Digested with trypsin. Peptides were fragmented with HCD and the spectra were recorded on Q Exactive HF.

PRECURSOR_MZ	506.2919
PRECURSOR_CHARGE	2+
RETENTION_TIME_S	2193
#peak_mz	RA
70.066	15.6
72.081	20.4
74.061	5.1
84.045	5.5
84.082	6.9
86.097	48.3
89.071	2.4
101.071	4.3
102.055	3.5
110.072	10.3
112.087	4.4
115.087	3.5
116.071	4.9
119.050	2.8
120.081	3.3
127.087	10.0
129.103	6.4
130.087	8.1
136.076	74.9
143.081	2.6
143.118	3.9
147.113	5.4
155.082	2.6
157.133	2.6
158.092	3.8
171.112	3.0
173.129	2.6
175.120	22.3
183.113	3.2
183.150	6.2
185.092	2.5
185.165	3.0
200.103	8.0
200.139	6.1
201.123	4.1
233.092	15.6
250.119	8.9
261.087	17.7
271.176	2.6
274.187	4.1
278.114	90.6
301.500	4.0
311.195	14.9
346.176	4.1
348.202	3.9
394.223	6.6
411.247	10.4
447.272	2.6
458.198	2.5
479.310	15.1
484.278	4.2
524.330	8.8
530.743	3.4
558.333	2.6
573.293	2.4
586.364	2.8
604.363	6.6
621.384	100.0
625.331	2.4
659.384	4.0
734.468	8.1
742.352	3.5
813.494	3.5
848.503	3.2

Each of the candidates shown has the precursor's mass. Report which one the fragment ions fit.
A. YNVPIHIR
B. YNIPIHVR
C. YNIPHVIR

The answer is B, YNIPIHVR. The matched b and y ions number 4 for A, 9 for B and 7 for C.

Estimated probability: 0.99
Interpreted peaks: 175.120 y(1) | 274.187 y(2) | 411.247 y(3) | 524.330 y(4) | 621.384 y(5) | 311.195 y(5) 2+ | 734.468 y(6) | 848.503 y(7) | 278.114 b(2) | 158.092 y(1)-NH3 | 394.223 y(3)-NH3 | 604.363 y(5)-NH3 | 261.087 b(2)-NH3 | 250.119 a(2) | 348.202 int. PIH | 447.272 int. PIHV | 70.066 immonium P | 72.081 immonium V | 86.097 immonium L/I | 110.072 immonium H | 112.087 immonium R-NH3 | 136.076 immonium Y